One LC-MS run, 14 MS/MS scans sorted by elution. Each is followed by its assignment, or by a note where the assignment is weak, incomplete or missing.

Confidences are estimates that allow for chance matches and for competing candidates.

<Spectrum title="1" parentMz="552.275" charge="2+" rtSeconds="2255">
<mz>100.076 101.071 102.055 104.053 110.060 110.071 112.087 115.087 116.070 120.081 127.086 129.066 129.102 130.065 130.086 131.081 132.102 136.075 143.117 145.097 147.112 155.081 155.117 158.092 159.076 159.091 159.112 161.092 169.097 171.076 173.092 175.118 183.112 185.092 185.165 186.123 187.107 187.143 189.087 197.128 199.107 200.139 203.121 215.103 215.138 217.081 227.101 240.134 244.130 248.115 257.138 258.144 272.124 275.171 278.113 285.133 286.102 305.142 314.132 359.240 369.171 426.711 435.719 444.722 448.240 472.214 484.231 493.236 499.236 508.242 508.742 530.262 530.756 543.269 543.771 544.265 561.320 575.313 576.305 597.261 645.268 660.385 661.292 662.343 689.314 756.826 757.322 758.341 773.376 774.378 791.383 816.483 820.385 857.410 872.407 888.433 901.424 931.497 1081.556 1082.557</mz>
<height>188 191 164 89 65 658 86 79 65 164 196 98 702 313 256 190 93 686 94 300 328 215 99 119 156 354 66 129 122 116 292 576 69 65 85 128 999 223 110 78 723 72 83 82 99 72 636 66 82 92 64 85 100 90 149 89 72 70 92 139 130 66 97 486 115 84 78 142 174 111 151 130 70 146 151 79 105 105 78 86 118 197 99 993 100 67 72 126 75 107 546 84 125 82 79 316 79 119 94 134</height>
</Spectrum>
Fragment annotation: 175.118 = y1, 359.240 = y3, 575.313 = y5, 662.343 = y6, 791.383 = y7, 888.433 = y8, 444.722 = y8^2, 215.103 = b2, 158.092 = y1-NH3, 773.376 = y7-H2O, 435.719 = y8-H2O^2, 187.107 = a2, 314.132 = internal PES, 102.055 = imm. E, 112.087 = imm. R-NH3, 774.378 = y7-H2O isotope
Proposed peptide: DVPESSEIAR with an M+1 precursor (0.99)
Molecular formula: C45H75N13O19 | Intensity explained: 27% | Residues whose order the peaks leave open: D1-V2, S6-E7, I8-A9

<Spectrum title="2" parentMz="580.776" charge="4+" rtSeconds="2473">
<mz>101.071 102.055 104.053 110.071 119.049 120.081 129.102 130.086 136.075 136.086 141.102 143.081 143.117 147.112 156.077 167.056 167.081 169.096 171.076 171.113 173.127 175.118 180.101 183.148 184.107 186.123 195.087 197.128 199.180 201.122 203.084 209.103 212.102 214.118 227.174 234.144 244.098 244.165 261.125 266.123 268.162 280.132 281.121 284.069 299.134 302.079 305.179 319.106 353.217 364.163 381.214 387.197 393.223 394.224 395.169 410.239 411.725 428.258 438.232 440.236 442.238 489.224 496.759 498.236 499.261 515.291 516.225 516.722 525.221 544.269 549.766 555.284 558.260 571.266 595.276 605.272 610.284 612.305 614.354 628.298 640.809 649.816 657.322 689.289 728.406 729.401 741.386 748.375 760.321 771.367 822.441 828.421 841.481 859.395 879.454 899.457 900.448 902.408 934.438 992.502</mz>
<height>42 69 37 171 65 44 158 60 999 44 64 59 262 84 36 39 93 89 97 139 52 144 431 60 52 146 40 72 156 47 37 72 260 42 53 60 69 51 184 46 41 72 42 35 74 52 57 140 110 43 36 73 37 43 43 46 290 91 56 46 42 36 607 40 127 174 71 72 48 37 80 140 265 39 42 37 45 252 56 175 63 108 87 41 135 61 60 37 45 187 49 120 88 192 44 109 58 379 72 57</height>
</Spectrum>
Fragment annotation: 147.112 = y1, 234.144 = y2, 305.179 = y3, 442.238 = y4, 499.261 = y5, 628.298 = y6, 741.386 = y7, 828.421 = y8, 899.457 = y9, 544.269 = y11^2, 649.816 = y13^2, 171.113 = b2, 859.395 = b7, 129.102 = y1-H2O, 130.086 = y1-NH3, 610.284 = y6-H2O, 640.809 = y13-H2O^2, 902.408 = b16-H2O^2, 143.117 = a2, 266.123 = internal GHA, 281.121 = internal PNS-H2O, 299.134 = internal PNS, 102.055 = imm. E, 104.053 = imm. M, 110.071 = imm. H, 136.075 = imm. Y
Proposed peptide: VAEK(+57.02)MNEYPNSTASIEGHASK (0.60); else anything else (0.40)

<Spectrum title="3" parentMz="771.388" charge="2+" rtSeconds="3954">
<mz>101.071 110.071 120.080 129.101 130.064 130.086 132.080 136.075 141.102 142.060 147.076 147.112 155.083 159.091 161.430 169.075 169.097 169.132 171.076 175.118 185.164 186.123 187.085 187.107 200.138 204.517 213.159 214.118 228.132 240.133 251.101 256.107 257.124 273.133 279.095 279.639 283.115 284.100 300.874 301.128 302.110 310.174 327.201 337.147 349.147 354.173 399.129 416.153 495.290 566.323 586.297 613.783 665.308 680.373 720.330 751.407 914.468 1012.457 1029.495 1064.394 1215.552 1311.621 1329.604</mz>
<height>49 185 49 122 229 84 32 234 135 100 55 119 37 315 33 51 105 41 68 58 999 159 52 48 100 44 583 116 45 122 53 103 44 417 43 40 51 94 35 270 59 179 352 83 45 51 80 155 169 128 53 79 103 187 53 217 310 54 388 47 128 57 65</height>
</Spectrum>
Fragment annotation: 147.112 = y1, 310.174 = y2, 495.290 = y3, 566.323 = y4, 680.373 = y5, 751.407 = y6, 914.468 = y7, 1029.495 = y8, 1329.604 = y10, 665.308 = y10^2, 213.159 = b2, 327.201 = b3, 129.101 = y1-H2O, 130.086 = y1-NH3, 1012.457 = y8-NH3, 185.164 = a2, 186.123 = internal VN-CO, 214.118 = internal VN, 251.101 = internal DY-CO, 257.124 = internal ANA, 273.133 = internal NW-CO, 279.095 = internal DY, 301.128 = internal NW, 302.110 = internal WD, 349.147 = internal YAN, 416.153 = internal NWD, 136.075 = imm. Y, 159.091 = imm. W
Proposed peptide: LVNWDYANAK(+57.02)YK (0.75); else anything else (0.25)

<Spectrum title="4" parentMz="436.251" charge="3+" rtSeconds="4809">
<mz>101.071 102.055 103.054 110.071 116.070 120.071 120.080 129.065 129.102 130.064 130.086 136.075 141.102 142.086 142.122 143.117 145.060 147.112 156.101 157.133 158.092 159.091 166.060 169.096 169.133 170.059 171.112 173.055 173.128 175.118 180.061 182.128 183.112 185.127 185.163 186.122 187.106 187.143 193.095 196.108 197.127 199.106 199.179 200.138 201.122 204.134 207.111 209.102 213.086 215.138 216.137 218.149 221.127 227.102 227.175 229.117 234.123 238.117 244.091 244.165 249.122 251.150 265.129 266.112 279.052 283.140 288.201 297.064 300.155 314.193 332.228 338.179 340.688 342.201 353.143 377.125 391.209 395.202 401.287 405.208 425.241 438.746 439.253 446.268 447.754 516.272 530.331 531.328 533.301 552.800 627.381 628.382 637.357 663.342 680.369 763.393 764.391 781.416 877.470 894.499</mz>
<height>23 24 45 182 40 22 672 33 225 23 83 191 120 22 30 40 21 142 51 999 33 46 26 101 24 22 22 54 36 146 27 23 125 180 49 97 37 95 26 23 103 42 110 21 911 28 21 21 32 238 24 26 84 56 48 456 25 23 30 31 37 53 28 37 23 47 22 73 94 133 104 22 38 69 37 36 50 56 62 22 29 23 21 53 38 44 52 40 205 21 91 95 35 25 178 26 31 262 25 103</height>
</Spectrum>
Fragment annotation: 147.112 = y1, 332.228 = y2, 446.268 = y3, 533.301 = y4, 680.369 = y5, 340.688 = y5^2, 781.416 = y6, 391.209 = y6^2, 894.499 = y7, 447.754 = y7^2, 185.127 = b2, 300.155 = b3, 129.102 = y1-H2O, 130.086 = y1-NH3, 516.272 = y4-NH3, 663.342 = y5-NH3, 764.391 = y6-NH3, 877.470 = y7-NH3, 438.746 = y7-H2O^2, 552.800 = y9-H2O^2, 157.133 = a2, 342.201 = internal LDI, 120.080 = imm. F
Proposed peptide: ALDILTFSNK(+57.02)K (0.75); else anything else (0.25)

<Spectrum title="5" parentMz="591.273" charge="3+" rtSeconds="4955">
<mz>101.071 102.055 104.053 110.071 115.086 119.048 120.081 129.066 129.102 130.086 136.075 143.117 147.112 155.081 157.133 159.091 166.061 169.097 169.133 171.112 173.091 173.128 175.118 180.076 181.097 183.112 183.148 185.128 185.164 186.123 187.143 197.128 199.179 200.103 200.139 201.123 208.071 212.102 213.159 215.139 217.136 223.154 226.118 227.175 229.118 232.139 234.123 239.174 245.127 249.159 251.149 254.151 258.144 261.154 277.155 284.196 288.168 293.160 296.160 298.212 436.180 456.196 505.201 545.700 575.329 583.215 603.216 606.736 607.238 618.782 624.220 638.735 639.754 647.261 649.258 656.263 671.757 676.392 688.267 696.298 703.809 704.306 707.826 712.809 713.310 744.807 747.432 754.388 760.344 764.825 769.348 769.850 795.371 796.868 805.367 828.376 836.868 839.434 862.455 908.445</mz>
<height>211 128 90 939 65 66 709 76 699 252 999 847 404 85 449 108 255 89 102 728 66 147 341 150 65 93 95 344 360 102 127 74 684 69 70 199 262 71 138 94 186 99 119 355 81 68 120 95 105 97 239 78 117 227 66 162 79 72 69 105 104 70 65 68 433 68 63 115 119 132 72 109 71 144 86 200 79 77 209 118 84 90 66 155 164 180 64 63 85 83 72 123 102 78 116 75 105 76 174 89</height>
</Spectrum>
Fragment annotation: 147.112 = y1, 545.700 = y9^2, 603.216 = y10^2, 638.735 = y11^2, 688.267 = y12^2, 744.807 = y13^2, 836.868 = y15^2, 171.112 = b2, 284.196 = b3, 129.102 = y1-H2O, 130.086 = y1-NH3, 258.144 = y2-H2O, 606.736 = y11-CH4SO^2, 712.809 = y13-CH4SO^2, 143.117 = a2, 102.055 = imm. E, 104.053 = imm. M, 607.238 = y11-CH4SO^2 isotope, 713.310 = y13-CH4SO^2 isotope
Proposed peptide: VAILVADDSNAEM(+15.99)LEK with a calcium ion in place of two protons (+37.947 Da) (unlocalised) (0.90)

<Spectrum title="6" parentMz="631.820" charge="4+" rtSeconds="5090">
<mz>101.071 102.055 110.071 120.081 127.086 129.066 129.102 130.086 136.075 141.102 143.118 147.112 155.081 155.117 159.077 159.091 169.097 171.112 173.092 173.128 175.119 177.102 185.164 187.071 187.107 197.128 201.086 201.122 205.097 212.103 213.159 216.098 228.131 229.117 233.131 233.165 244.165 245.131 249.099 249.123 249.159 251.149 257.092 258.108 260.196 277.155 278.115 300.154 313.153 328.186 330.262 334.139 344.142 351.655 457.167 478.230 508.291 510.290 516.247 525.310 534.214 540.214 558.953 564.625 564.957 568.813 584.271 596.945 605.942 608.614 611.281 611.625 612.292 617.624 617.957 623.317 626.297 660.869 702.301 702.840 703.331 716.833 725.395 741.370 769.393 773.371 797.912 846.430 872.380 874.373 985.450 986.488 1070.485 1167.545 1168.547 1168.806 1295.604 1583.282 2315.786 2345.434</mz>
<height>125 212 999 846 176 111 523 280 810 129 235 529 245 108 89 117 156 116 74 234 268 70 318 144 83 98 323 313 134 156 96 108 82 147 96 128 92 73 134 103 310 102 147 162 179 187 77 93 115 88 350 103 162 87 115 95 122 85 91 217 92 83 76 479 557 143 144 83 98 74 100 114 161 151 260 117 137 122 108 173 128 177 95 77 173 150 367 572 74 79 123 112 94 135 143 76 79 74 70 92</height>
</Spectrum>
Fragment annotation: 147.112 = y1, 260.196 = y2, 525.310 = y4, 568.813 = y10^2, 660.869 = y12^2, 769.393 = y14^2, 797.912 = y15^2, 846.430 = y16^2, 564.625 = y16^3, 205.097 = b2, 334.139 = b3, 534.214 = b5, 129.102 = y1-H2O, 130.086 = y1-NH3, 508.291 = y4-NH3, 623.317 = y5-NH3, 702.301 = b7-H2O, 177.102 = a2, 212.103 = internal PGG, 258.108 = internal GQ(+0.98)A, 300.154 = internal AEV, 101.071 = imm. Q, 102.055 = imm. E, 110.071 = imm. H, 120.081 = imm. F, 564.957 = y16^3 isotope
Proposed peptide: FGQ(+0.98)AEVSLPGGC(+57.02)AIGSRPVDQHLK (0.90)
Molecular formula: C109H174N32O35S | Intensity explained: 41% | Residues whose order the peaks leave open: F1-G2, A4-E5, V6-L8, G11-C12, A13-I14, G15-D20, Q21-H22

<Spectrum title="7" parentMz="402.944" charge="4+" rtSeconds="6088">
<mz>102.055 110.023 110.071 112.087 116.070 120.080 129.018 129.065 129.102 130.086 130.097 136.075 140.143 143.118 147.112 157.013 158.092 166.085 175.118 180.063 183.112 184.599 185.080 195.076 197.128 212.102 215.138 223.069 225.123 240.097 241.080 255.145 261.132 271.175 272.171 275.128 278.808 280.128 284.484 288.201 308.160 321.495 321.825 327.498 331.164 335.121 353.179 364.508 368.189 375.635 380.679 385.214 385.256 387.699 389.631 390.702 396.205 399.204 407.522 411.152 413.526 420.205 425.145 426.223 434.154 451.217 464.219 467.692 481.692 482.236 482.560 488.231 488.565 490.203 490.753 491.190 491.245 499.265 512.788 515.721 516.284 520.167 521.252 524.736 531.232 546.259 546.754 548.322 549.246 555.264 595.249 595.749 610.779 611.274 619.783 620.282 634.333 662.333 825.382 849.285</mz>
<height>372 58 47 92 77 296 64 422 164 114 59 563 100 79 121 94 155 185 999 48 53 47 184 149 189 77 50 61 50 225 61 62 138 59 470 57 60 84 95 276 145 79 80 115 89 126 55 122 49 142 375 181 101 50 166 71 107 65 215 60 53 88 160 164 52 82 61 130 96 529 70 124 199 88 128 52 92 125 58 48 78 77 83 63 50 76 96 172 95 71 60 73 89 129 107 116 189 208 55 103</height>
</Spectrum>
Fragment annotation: -
Proposed peptide: unidentified

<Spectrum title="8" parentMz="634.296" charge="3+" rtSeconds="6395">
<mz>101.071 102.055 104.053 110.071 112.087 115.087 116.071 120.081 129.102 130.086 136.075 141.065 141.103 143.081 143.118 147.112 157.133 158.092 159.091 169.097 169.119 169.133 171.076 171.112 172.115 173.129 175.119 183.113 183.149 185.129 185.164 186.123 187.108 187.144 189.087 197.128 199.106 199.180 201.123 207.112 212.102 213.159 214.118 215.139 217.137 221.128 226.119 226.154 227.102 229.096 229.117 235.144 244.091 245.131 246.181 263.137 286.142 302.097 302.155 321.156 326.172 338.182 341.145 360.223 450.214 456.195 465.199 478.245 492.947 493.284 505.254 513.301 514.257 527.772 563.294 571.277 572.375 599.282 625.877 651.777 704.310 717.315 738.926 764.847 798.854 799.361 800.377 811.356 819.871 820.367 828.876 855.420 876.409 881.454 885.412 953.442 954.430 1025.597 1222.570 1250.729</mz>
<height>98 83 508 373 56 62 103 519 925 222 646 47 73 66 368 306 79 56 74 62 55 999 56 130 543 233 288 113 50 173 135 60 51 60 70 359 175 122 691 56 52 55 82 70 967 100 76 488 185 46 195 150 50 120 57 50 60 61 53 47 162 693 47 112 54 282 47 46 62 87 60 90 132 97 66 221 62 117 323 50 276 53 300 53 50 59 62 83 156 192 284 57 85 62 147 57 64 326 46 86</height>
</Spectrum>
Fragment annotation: 175.119 = y1, 338.182 = y2, 704.310 = y5, 764.847 = y12^2, 800.377 = y13^2, 828.876 = y14^2, 885.412 = y15^2, 245.131 = b2, 302.155 = b3, 158.092 = y1-NH3, 321.156 = y2-NH3, 819.871 = y14-H2O^2, 820.367 = y14-NH3^2, 876.409 = y15-H2O^2, 217.137 = a2, 101.071 = imm. Q, 104.053 = imm. M, 110.071 = imm. H, 112.087 = imm. R-NH3, 120.081 = imm. F, 136.075 = imm. Y
Proposed peptide: MLGAAQIFIVDHNDYR with a potassium ion in place of a proton (+37.956 Da); the site is not settled (0.40); else anything else (0.60)

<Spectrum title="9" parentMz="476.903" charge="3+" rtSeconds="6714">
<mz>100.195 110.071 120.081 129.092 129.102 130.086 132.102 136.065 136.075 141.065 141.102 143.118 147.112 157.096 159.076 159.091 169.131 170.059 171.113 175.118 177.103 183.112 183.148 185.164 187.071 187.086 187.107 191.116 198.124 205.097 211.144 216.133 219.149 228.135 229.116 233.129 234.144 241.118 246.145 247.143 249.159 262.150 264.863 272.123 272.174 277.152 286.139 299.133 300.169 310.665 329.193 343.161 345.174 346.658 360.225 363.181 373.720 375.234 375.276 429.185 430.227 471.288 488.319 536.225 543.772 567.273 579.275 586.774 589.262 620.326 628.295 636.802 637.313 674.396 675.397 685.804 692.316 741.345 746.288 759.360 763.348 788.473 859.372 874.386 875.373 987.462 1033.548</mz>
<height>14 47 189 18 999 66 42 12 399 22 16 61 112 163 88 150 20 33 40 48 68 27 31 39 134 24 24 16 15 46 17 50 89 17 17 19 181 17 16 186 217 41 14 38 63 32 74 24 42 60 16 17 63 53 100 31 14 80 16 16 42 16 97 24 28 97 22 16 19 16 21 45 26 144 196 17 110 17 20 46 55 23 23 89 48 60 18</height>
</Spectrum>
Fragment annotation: 147.112 = y1, 234.144 = y2, 363.181 = y3, 567.273 = y5, 874.386 = y8, 987.462 = y9, 543.772 = y10^2, 636.802 = y12^2, 157.096 = b2, 272.123 = b3, 343.161 = b4, 692.316 = b7, 763.348 = b8, 130.086 = y1-NH3, 216.133 = y2-H2O, 345.174 = y3-H2O, 429.185 = y8-NH3^2, 628.295 = y12-NH3^2, 129.102 = a2, 143.118 = internal AV-CO, 159.076 = internal DA-CO, 171.113 = internal AV, 177.103 = internal GF-CO, 187.071 = internal DA, 205.097 = internal GF, 228.135 = internal AVG, 286.139 = internal VDA, 120.081 = imm. F
Proposed peptide: GVDAVIDAVGFESK + a sodium ion in place of a proton (+21.982 Da) (site open) (0.90)

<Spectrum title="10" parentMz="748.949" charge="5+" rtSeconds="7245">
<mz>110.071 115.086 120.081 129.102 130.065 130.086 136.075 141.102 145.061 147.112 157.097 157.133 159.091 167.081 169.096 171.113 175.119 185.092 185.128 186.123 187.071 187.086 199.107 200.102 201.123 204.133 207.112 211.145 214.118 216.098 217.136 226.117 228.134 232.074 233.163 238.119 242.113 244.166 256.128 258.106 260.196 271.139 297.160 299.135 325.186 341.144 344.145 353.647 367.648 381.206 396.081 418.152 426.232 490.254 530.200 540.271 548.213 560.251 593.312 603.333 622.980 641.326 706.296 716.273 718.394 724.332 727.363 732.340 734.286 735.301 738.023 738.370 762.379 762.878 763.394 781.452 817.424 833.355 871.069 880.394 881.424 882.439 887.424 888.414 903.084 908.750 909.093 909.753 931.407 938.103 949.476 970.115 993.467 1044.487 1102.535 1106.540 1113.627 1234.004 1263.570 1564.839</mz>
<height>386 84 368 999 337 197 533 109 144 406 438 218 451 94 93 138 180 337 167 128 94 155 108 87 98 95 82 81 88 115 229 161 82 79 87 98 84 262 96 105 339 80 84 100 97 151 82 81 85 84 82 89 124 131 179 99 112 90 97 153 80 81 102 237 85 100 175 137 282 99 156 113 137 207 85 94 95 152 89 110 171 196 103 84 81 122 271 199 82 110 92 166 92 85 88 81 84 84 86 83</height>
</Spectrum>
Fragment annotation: 147.112 = y1, 260.196 = y2, 490.254 = y4, 603.333 = y5, 817.424 = y7, 1263.570 = y22^2, 908.750 = y24^3, 970.115 = y26^3, 145.061 = b2, 216.098 = b3, 548.213 = b6, 734.286 = b7, 833.355 = b8, 129.102 = y1-H2O, 130.086 = y1-NH3, 299.135 = b4-H2O, 530.200 = b6-H2O, 716.273 = b7-H2O, 706.296 = a7, 238.119 = internal PTG-H2O, 256.128 = internal PTG, 344.145 = internal LDN(+0.98), 418.152 = internal C(+57.02)AW, 110.071 = imm. H, 136.075 = imm. Y, 159.091 = imm. W
Proposed peptide: SGATC(+57.02)AWVPSPTGATLHAMHYHETNVM(+15.99)DVLDN(+0.98)IK (0.55); else SGATC(+57.02)AWVPSPTGATLHAM(+15.99)HYHETNVMDVLDN(+0.98)IK (0.25); else anything else (0.20)
Positional isomers that this scan does not fully resolve.

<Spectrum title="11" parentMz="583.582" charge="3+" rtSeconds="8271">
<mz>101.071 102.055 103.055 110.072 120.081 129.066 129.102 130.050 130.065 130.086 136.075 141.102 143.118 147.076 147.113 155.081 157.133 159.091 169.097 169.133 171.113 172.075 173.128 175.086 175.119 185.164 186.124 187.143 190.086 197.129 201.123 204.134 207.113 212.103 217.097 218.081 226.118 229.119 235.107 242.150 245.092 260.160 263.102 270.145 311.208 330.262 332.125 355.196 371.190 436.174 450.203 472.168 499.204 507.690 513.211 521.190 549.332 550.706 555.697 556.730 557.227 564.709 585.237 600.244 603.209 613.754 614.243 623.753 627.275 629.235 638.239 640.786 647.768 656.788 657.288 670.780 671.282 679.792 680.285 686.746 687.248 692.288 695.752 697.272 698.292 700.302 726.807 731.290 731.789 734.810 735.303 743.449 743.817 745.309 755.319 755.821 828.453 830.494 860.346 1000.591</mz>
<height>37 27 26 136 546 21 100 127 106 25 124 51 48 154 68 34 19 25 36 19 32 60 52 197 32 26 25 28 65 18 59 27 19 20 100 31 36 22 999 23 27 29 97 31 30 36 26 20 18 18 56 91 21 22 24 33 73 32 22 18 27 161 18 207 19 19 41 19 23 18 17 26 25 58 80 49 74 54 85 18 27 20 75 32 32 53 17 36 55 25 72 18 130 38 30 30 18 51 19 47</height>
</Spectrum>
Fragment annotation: 147.076 = y1, 260.160 = y2, 860.346 = y7, 499.204 = y8^2, 600.244 = y10^2, 656.788 = y11^2, 700.302 = y12^2, 743.817 = y13^2, 263.102 = b2, 603.209 = b10^2, 695.752 = b12^2, 745.309 = b13^2, 129.066 = y1-H2O, 130.050 = y1-NH3, 734.810 = y13-H2O^2, 735.303 = y13-NH3^2, 245.092 = b2-H2O, 332.125 = b3-H2O, 686.746 = b12-H2O^2, 687.248 = b12-NH3^2, 235.107 = a2, 173.128 = internal SI-CO, 201.123 = internal SI, 101.071 = imm. Q, 110.072 = imm. H, 120.081 = imm. F, 136.075 = imm. Y, 657.288 = y11^2 isotope
Proposed peptide: DFSSIMAHYDANVLQ and a potassium ion in place of a proton (+37.956 Da), position not fixed by the fragments (0.90)

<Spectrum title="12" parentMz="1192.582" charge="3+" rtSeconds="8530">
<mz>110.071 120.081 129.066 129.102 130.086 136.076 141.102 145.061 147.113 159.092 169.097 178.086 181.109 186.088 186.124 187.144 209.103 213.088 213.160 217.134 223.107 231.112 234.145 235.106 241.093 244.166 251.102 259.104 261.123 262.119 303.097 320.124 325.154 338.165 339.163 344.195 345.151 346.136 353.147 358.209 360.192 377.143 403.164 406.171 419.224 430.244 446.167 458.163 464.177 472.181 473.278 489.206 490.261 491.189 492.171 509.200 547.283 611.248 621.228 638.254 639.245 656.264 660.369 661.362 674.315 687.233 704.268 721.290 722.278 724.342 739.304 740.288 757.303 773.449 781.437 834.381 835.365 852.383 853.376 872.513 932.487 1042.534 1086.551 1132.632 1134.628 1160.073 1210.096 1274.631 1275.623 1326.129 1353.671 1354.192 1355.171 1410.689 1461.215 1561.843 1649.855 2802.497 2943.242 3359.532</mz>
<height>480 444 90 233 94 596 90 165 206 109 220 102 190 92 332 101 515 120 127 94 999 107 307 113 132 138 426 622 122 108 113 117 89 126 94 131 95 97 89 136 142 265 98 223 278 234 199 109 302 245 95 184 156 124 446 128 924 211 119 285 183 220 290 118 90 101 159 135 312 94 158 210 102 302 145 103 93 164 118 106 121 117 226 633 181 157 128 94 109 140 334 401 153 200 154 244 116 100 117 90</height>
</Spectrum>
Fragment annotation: 147.113 = y1, 234.145 = y2, 419.224 = y4, 490.261 = y5, 547.283 = y6, 660.369 = y7, 773.449 = y8, 872.513 = y9, 1132.632 = y11, 1561.843 = y14, 781.437 = y14^2, 932.487 = y17^2, 1042.534 = y19^2, 1210.096 = y22^2, 1274.631 = y23^2, 1353.671 = y25^2, 251.102 = b2, 509.200 = b5, 656.264 = b6, 757.303 = b7, 129.102 = y1-H2O, 130.086 = y1-NH3, 344.195 = y3-H2O, 320.124 = b3-H2O, 377.143 = b4-H2O, 491.189 = b5-H2O, 492.171 = b5-NH3, 638.254 = b6-H2O, 639.245 = b6-NH3, 739.304 = b7-H2O, 740.288 = b7-NH3, 852.383 = b8-H2O, 853.376 = b8-NH3, 223.107 = a2, 129.066 = internal GA, 145.061 = internal SG, 186.088 = internal GQ, 213.160 = internal VL, 235.106 = internal FS, 241.093 = internal SGN-H2O, 259.104 = internal SGN, 261.123 = internal PY, 262.119 = internal NF, 360.192 = internal PYV, 406.171 = internal SGNF, 430.244 = internal PFK(+57.02), 120.081 = imm. F, 136.076 = imm. Y
Proposed peptide: SYSGNFTIGTETFSGYTNSPFK(+57.02)PYVLIGAGQSK (0.70); else anything else (0.30)

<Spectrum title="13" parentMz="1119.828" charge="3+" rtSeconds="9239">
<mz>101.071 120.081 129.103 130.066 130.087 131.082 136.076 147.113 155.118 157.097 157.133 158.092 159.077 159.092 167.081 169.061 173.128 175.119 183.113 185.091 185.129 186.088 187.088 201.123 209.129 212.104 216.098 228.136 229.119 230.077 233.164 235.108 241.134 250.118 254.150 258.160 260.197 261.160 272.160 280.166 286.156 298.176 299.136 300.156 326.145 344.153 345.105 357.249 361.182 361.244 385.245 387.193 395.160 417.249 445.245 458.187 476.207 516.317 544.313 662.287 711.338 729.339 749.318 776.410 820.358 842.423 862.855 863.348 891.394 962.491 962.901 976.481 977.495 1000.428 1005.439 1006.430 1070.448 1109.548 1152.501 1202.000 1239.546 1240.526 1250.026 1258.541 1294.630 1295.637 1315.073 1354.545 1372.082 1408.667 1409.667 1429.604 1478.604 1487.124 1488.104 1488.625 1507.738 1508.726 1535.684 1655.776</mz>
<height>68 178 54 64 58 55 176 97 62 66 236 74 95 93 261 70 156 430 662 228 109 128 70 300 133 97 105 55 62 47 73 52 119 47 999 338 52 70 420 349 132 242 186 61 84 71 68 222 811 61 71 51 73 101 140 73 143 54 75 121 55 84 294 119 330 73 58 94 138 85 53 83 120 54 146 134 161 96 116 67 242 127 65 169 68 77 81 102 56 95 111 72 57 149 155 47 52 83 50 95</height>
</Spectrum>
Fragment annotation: 175.119 = y1, 361.182 = y3, 476.207 = y4, 662.287 = y5, 749.318 = y6, 820.358 = y7, 891.394 = y8, 1005.439 = y9, 1152.501 = y10, 1239.546 = y11, 862.855 = y15^2, 962.901 = y17^2, 1070.448 = y19^2, 1258.541 = y22^2, 1315.073 = y23^2, 1372.082 = y24^2, 1429.604 = y25^2, 1487.124 = y26^2, 201.123 = b2, 272.160 = b3, 385.245 = b4, 729.339 = b7, 842.423 = b8, 158.092 = y1-NH3, 344.153 = y3-NH3, 1250.026 = y22-NH3^2, 1478.604 = y26-NH3^2, 183.113 = b2-H2O, 254.150 = b3-H2O, 711.338 = b7-H2O, 173.128 = a2, 357.249 = a4, 129.103 = internal VG-CO, 131.082 = internal SA-CO, 157.097 = internal VG, 157.133 = internal AI-CO, 159.077 = internal SA, 185.129 = internal AI, 186.088 = internal GQ, 216.098 = internal SQ, 229.119 = internal ID, 230.077 = internal DN, 235.108 = internal SF, 300.156 = internal AID, 345.105 = internal DDN, 458.187 = internal IDDN, 101.071 = imm. Q, 120.081 = imm. F, 136.076 = imm. Y, 159.092 = imm. W
Proposed peptide: LSAIDDNINYVSQTVGQYDSFNAASWDGER plus a sodium ion in place of a proton (+21.982 Da), site not determined (0.90)

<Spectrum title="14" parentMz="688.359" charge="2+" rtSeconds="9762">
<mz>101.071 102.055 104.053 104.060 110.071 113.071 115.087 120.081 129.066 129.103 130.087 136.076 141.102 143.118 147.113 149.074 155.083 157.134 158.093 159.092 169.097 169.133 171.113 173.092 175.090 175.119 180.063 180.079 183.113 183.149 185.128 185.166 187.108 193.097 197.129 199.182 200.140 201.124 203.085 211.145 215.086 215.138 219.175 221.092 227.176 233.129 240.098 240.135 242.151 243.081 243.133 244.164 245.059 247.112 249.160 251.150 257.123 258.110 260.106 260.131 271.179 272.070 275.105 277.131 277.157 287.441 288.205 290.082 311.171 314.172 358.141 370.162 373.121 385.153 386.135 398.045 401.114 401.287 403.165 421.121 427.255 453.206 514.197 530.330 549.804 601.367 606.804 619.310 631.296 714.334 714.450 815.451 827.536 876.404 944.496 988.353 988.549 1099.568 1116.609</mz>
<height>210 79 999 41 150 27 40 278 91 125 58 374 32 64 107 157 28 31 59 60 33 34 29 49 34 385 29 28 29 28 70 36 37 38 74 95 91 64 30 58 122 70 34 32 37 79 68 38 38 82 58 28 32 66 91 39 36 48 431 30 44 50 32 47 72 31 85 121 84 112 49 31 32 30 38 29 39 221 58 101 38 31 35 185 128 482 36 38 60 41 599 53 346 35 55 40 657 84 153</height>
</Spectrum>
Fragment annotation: 175.119 = y1, 288.205 = y2, 401.287 = y3, 530.330 = y4, 601.367 = y5, 714.450 = y6, 827.536 = y7, 1116.609 = y9, 129.066 = b2, 260.106 = b3, 158.093 = y1-NH3, 271.179 = y2-NH3, 549.804 = y9-H2O^2, 101.071 = a2, 157.134 = internal LA-CO, 175.090 = internal AM-CO, 185.128 = internal LA, 199.182 = internal IL-CO, 203.085 = internal AM, 215.138 = internal EL-CO, 227.176 = internal IL, 243.133 = internal EL, 290.082 = internal Q(+0.98)C(+57.02), 314.172 = internal LAE, 403.165 = internal Q(+0.98)C(+57.02)I, 421.121 = internal MQ(+0.98)C(+57.02), 427.255 = internal ILAE, 102.055 = imm. E, 104.053 = imm. M
Proposed peptide: GAMQ(+0.98)C(+57.02)ILAELIR (0.90)
Molecular formula: C58H102N16O18S2 | Intensity explained: 53% | Residues whose order the peaks leave open: G1-A2, Q4-C5

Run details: The digestion used trypsin. MS instrument: Q Exactive | fragmentation: HCD.